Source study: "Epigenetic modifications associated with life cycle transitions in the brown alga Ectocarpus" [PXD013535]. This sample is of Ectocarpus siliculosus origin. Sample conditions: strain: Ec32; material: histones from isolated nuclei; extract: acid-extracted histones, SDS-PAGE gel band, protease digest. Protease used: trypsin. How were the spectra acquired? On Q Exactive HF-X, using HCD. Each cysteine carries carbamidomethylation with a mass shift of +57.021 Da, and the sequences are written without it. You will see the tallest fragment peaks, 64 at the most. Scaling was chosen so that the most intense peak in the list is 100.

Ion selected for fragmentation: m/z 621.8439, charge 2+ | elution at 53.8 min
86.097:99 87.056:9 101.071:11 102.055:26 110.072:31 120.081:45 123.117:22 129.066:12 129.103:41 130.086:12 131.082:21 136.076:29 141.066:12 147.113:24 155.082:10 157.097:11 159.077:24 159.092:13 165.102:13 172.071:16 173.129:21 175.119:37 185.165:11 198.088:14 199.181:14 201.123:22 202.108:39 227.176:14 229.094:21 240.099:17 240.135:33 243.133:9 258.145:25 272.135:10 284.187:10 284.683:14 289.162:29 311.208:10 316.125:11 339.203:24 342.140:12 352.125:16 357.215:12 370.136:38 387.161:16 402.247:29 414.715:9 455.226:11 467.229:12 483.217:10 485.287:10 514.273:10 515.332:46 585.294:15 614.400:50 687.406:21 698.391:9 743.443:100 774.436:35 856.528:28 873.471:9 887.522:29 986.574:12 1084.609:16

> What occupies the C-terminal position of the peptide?
Arginine, i.e. R.

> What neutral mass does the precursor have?
Take the m/z, subtract 1.00728, multiply what remains by 2, and you get 1241.673 Da.

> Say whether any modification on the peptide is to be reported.
Yes, namely deamidation on Q7.

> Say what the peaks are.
{"86.10": "Imm-L/I", "87.06": "Imm-N", "131.08": "a2", "141.07": "b2-H2O", "159.08": "b2", "172.07": "internal GN", "175.12": "y1", "198.09": "b3-H2O", "199.18": "internal LI-CO", "227.18": "internal LI", "229.09": "internal GGN", "243.13": "internal IQ[Deamidated]", "272.14": "y2-NH3", "289.16": "y2", "316.13": "internal SGGN", "370.14": "b5-NH3", "387.16": "b5", "402.25": "y3", "483.22": "b6-NH3", "515.33": "y4", "614.40": "y5", "743.44": "y6", "856.53": "y7", "1084.61": "y10"}

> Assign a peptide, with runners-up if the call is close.
ASGGNIQ[Deamidated]VLINR - confident

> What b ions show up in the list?
b2 and b5.